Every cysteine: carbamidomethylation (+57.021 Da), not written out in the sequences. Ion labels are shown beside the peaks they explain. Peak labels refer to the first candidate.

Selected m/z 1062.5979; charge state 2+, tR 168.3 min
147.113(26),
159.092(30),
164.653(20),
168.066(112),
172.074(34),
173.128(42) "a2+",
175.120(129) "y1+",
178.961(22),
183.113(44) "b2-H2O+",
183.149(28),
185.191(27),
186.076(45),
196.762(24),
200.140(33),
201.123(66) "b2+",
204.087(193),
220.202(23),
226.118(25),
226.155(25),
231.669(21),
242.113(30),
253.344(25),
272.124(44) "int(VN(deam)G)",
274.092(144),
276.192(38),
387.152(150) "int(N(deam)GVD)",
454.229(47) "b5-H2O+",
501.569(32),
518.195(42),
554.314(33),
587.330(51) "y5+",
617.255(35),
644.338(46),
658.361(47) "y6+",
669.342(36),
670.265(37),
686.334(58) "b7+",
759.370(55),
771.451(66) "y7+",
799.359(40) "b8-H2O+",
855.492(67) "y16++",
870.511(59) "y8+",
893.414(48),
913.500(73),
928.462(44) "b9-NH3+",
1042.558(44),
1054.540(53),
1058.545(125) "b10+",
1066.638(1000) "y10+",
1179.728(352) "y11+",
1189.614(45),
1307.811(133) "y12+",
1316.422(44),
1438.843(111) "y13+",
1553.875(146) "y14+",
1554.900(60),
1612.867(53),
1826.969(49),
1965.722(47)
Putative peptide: VTVN(deam)GVDMKLPVVLANGQIR (secure)
Elemental formula: C93H162N26O28S
Calculated monoisotopic mass: 2123.1773 Da
Intensity explained: 62%
Bonds covered: 12 of 19
Protein: IgGFc-binding protein (FCGBP, Q9Y6R7)
Protein's organism: Homo sapiens
Observed mass: 2123.181 Da
Residues whose order the peaks leave open: V1-T2, V3-N4, G5-V6, P11-V12, N16-I19

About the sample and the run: Origin (species): Homo sapiens. Recorded for this sample: material: colon mucosa biopsy (sigmoid); clinical group: ulcerative colitis (non-inflamed tissue); method: nanoLC C18, Q Exactive Plus, positive DDA, label-free. The enzyme used for digestion was trypsin. The fragmentation method was HCD.